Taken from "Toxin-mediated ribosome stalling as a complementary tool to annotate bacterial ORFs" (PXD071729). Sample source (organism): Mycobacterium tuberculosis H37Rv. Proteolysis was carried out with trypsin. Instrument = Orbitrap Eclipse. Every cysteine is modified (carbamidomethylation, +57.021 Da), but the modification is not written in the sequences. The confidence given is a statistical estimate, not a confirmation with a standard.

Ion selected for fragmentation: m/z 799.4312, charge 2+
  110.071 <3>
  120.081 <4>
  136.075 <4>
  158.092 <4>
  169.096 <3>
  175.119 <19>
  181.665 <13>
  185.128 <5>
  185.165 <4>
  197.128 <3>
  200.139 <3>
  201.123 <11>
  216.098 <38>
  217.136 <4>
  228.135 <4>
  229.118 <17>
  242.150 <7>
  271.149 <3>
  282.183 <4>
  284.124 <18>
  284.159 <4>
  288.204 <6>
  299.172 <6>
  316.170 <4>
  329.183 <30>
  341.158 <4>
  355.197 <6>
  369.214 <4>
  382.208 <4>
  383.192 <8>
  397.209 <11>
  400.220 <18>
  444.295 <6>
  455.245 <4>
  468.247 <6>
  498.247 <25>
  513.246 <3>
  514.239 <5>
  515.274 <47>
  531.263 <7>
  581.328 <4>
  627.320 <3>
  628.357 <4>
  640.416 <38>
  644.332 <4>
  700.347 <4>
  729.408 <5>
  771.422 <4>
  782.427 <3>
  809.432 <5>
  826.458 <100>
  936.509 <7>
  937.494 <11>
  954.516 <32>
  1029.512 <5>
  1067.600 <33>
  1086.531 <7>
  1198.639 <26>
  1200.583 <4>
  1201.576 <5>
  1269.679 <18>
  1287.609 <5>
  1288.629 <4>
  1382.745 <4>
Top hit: TNLAMLQPTIPGWR, 99%
Modifications: none
Mass error: +2.0 ppm
Matched intensity: 69%
Bonds covered: 10 of 13
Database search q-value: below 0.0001
Protein: Phosphoenolpyruvate carboxykinase [GTP] (pckG, P9WIH3)
Residues: 276-289
Neutral mass: 1596.848 Da
Residues the ladder does not order: T1-N2, P11-W13
Annotation: {"y1-NH3+": 158.092, "y1+": 175.119, "int. LA": 185.128, "int. NL-CO": 200.139, "b2+": 216.098, "int. NL": 228.135, "int. LQ": 242.150, "int. NLA": 299.172, "int. LAM": 316.170, "b3+": 329.183, "int. PGW": 341.158, "int. TIPG": 369.214, "b4-H2O+": 382.208, "b4-NH3+": 383.192, "b4+": 400.220, "y4-NH3+": 498.247, "b5-H2O+": 513.246, "b5-NH3+": 514.239, "y4+": 515.274, "b5+": 531.263, "b6-NH3+": 627.320, "y5+": 628.357, "y6+": 729.408, "y7-NH3+": 809.432, "y7+": 826.458, "y8-H2O+": 936.509, "y8-NH3+": 937.494, "y8+": 954.516, "y9+": 1067.600, "y10+": 1198.639, "y11+": 1269.679}
Likely co-fragmented peptide: VEVSLPADLALSNGGGCDPVGVIR [z=3] - b2+ 229.118, y2+ 288.204, y4+ 444.295, y6+ 640.416, y10+ 1029.512, y11+ 1086.531, y12+ 1200.583, y13+ 1287.609